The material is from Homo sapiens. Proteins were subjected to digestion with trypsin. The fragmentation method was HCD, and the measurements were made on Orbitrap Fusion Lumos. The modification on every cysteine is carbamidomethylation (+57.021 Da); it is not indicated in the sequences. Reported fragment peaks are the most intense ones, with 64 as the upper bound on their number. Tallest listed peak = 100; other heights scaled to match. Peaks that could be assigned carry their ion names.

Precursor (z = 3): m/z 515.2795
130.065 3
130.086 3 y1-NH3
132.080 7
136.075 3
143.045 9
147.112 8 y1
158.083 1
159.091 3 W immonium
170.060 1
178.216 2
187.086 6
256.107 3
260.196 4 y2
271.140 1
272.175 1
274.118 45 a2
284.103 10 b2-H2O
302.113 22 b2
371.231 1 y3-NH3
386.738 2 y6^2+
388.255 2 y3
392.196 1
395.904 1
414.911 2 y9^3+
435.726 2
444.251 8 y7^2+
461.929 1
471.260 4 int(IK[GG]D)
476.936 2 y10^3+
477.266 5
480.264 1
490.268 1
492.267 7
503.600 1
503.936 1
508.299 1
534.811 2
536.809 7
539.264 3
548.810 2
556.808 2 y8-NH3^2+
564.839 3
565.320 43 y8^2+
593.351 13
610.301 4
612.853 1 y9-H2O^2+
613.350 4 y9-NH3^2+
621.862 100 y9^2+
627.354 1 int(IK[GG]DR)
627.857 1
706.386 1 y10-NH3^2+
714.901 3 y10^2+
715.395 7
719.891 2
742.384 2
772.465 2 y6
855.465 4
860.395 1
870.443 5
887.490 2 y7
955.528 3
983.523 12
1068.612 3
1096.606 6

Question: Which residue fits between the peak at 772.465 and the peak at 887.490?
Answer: The difference is 115.025, which corresponds to aspartate (D), residue mass 115.027.

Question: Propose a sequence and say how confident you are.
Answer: DWIK[GG]DRVEQIK
Probability: 0.99